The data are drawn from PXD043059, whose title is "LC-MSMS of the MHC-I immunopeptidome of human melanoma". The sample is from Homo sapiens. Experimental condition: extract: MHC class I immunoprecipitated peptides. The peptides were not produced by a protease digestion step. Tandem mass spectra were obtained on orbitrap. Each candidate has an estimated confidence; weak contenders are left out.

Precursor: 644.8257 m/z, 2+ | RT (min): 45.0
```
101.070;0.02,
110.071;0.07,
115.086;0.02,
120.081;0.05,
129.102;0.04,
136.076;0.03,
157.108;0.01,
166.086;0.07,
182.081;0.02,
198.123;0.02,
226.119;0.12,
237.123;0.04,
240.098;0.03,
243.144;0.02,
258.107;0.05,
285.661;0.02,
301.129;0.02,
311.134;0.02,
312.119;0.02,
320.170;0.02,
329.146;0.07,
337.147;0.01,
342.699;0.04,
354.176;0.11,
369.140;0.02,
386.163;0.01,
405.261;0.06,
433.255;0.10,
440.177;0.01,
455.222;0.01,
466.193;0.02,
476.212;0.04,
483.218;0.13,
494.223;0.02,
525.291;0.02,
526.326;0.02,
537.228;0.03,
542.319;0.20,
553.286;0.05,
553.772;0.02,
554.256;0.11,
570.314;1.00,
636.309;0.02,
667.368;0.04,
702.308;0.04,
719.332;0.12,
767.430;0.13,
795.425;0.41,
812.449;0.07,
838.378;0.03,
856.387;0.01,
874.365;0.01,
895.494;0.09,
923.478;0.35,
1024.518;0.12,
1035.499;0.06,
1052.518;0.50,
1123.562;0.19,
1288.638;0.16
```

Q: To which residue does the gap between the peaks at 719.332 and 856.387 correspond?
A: Observed difference: 137.055. Matching residue: histidine (H). Residue mass: 137.059.

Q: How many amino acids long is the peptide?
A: 10 residues.

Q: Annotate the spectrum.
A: [(166.086, "y1+"), (237.123, "y2+"), (494.223, "y4+"), (719.332, "y6+"), (856.387, "y7+"), (320.170, "b2+"), (433.255, "b3+"), (570.314, "b4+"), (667.368, "b5+"), (795.425, "b6+"), (923.478, "b7+"), (1052.518, "b8+"), (1123.562, "b9+"), (476.212, "y4-H2O+"), (702.308, "y6-NH3+"), (838.378, "y7-H2O+"), (553.286, "b4-NH3+"), (1035.499, "b8-NH3+"), (553.772, "b9-NH3++"), (405.261, "a3+"), (542.319, "a4+"), (767.430, "a6+"), (895.494, "a7+"), (636.309, "parent-NH3++"), (1288.638, "parent+"), (198.123, "internal PQ-CO"), (226.119, "internal PQ"), (240.098, "internal QE-H2O"), (258.107, "internal QE"), (311.134, "internal QEA-H2O"), (329.146, "internal QEA"), (354.176, "internal PQQ"), (386.163, "internal QQE"), (483.218, "internal PQQE"), (554.256, "internal PQQEA"), (101.070, "imm Q"), (110.071, "imm H"), (120.081, "imm F"), (136.076, "imm Y")]

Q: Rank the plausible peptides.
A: {"RYIHPQQEAF": "99%"}

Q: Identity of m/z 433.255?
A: Ion: b3+. m/z: 433.255. Corresponds to the first 3 residues (RYI), charge 1+.

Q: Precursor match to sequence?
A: Computed m/z 644.8253, giving +0.6 ppm error.

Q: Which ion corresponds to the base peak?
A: m/z 570.314 is labelled b4+, which refers to the first 4 residues (RYIH), charge 1+.

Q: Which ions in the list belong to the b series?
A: b2, b3, b4, b5, b6, b7, b8 and b9.